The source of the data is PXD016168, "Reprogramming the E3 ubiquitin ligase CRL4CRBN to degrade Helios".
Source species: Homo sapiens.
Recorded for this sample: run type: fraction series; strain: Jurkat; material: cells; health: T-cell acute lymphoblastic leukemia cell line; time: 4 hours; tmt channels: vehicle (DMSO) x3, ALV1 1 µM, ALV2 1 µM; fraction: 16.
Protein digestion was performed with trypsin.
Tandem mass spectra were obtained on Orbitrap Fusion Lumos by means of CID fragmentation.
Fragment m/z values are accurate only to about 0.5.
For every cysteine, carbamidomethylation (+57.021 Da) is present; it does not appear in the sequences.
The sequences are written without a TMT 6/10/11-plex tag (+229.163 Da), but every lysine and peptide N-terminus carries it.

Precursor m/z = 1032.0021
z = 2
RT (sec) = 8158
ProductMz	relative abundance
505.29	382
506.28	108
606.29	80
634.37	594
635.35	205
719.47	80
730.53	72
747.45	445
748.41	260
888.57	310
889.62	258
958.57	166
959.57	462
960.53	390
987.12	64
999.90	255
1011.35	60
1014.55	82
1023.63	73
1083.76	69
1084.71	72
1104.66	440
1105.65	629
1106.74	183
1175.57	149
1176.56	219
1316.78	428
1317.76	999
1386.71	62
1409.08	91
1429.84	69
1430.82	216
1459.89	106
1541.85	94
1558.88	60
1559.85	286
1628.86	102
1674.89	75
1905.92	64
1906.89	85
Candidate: CDEIPDSEPILEFNR
Probability correct: 0.90
Mods: only the fixed ones; Monoisotopic mass: 2061.9880 Da; Precursor error: +0.8 ppm; Bond coverage: 5 of 14; Organism: Homo sapiens; Measured neutral mass: 2061.990 Da
Assigned peaks:
- b3, 634.37
- b6, 959.57
- b4, 747.45
- y9, 1104.66
- y11, 1316.78
- b2, 505.29
- y7, 888.57
- b4 iso1, 748.41
- b3 iso1, 635.35
- b8, 1175.57
- b2 iso1, 506.28
- y13-NH3, 1541.85
- a3, 606.29
- a4, 719.47
- b4-NH3, 730.53
- y12, 1429.84
- y13, 1558.88